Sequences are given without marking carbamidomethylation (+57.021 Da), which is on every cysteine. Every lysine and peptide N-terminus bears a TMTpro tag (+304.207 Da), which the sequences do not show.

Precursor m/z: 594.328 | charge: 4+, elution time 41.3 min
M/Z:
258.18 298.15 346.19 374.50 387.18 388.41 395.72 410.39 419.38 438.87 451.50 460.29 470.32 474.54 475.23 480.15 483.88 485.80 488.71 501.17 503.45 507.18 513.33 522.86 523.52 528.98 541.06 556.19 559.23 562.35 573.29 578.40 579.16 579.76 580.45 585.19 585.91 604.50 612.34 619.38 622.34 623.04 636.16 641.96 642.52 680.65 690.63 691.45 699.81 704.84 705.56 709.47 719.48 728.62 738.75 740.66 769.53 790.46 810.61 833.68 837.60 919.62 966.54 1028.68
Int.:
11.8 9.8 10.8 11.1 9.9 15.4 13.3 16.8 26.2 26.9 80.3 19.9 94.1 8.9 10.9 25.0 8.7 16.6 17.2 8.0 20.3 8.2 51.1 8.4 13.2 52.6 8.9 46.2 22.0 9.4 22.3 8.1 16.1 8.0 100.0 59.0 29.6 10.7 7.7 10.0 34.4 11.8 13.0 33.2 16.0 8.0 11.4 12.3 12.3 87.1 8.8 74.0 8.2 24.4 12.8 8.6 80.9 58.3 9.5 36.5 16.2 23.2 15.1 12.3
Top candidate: TESPAEGKEQEEK (0.99)
Modifications: only the fixed ones
Calculated monoisotopic mass: 2373.2845 Da
Cleavages seen: 9 of 12
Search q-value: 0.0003
Measured neutral mass: 2373.283 Da
Matched peaks: y1 at 451.50 | y2 at 580.45 | y3 at 709.47 | y4 at 837.60 | y4²⁺ at 419.38 | y5 at 966.54 | y5²⁺ at 483.88 | y7²⁺ at 728.62 | y8³⁺ at 528.98 | y10³⁺ at 585.19 | b3 at 622.34 | b4 at 719.48 | b5 at 790.46 | b6 at 919.62 | b6²⁺ at 460.29 | b8²⁺ at 704.84 | b9²⁺ at 769.53 | b10²⁺ at 833.68

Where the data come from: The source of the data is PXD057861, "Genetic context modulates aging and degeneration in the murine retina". This one is from Mus musculus. Digestion: trypsin. Setup: Orbitrap Eclipse, CID. Expect fragment mass errors of up to 0.5 m/z.